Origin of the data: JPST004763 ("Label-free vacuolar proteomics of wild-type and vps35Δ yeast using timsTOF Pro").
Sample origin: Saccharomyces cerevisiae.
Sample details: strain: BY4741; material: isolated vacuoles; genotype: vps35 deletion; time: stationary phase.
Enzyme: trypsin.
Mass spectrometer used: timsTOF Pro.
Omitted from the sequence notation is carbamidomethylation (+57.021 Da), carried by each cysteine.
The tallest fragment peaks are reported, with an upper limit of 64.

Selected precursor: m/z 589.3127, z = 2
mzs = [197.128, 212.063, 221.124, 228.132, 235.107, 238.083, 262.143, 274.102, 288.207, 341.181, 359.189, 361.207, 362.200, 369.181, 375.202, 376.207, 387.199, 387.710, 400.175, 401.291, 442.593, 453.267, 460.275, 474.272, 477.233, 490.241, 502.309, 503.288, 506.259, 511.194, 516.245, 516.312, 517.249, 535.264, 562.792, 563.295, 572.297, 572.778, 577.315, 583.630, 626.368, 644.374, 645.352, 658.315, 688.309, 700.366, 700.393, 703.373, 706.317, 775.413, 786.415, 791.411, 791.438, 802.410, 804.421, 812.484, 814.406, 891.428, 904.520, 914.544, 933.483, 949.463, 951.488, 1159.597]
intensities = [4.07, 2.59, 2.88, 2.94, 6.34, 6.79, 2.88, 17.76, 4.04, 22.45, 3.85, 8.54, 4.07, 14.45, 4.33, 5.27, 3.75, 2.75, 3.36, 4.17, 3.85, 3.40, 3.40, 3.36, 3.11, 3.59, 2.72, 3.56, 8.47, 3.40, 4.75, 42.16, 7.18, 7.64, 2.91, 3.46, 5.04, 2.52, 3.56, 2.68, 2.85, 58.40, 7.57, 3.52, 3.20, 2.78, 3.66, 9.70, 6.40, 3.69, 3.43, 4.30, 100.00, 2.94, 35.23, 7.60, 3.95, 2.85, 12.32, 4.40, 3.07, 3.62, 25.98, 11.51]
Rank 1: GDTLFQDLIR
Posterior probability: 99%
Modified residues: none
Chemical formula: C52H84N14O17
Calculated monoisotopic mass: 1176.6139 Da
Precursor error: -2.6 ppm
Share of listed intensity explained: 44%
Bonds covered: 6 of 9
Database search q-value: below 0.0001
From protein: Presequence protease, mitochondrial (CYM1, P32898)
Protein positions: 457-466
Interpreted peaks: 274.10 = b3; 387.71 = y6-NH3(2+); 401.29 = y3; 477.23 = int. DTLF; 503.29 = y8(2+); 516.25 = b5-H2O; 516.31 = y4; 644.37 = y5; 791.44 = y6; 904.52 = y7